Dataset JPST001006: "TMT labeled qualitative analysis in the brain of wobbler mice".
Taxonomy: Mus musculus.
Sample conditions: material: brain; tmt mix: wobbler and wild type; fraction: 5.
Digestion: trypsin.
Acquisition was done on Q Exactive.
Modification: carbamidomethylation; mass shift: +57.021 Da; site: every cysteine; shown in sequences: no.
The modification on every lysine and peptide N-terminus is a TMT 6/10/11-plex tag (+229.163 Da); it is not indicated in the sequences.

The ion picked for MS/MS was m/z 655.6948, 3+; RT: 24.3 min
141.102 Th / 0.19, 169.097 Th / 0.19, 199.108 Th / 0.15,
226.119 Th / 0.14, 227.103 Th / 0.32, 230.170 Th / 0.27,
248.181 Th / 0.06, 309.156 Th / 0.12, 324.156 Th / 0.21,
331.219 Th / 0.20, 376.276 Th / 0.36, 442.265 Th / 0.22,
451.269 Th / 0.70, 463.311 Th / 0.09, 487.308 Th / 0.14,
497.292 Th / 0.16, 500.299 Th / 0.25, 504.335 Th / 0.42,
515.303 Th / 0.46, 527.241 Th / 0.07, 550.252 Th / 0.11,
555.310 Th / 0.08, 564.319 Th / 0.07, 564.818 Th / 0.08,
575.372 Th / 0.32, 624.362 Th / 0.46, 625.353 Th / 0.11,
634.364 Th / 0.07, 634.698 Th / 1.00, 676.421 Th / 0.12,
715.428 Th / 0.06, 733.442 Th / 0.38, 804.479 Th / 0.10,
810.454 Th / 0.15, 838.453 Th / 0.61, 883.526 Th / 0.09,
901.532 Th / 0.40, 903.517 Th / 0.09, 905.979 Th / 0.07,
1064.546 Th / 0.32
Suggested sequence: TPSPPEPEPAGTAQK (99%)
Elemental formula: C81[13C]8H143N19[15N]2O28
Theoretical neutral mass: 1964.0621 Da
Share of listed intensity explained: 75%
Bonds covered: 10 of 14
Stretches of unproven order: P2-S3, P4-E6, P7-E8
Assigned peaks:
141.102 Th / 0.19 = int. PA-CO, 169.097 Th / 0.19 = int. PA, 199.108 Th / 0.15 = int. PE-CO,
226.119 Th / 0.14 = int. PAG, 227.103 Th / 0.32 = int. PE, 230.170 Th / 0.27 = intact tag,
248.181 Th / 0.06 = n/a, 309.156 Th / 0.12 = n/a, 324.156 Th / 0.21 = int. PPE,
331.219 Th / 0.20 = b1, 376.276 Th / 0.36 = y1, 442.265 Th / 0.22 = y7-H2O++,
451.269 Th / 0.70 = y7++, 463.311 Th / 0.09 = n/a, 487.308 Th / 0.14 = a3,
497.292 Th / 0.16 = b3-H2O, 500.299 Th / 0.25 = n/a, 504.335 Th / 0.42 = y2,
515.303 Th / 0.46 = b3, 527.241 Th / 0.07 = n/a, 550.252 Th / 0.11 = int. PPEPE,
555.310 Th / 0.08 = y9-H2O++, 564.319 Th / 0.07 = y9++, 564.818 Th / 0.08 = y9++ M+1,
575.372 Th / 0.32 = y3, 624.362 Th / 0.46 = n/a, 625.353 Th / 0.11 = n/a,
634.364 Th / 0.07 = n/a, 634.698 Th / 1.00 = n/a, 676.421 Th / 0.12 = y4,
715.428 Th / 0.06 = y5-H2O, 733.442 Th / 0.38 = y5, 804.479 Th / 0.10 = y6,
810.454 Th / 0.15 = a6, 838.453 Th / 0.61 = b6, 883.526 Th / 0.09 = y7-H2O,
901.532 Th / 0.40 = y7, 903.517 Th / 0.09 = n/a, 905.979 Th / 0.07 = n/a,
1064.546 Th / 0.32 = b8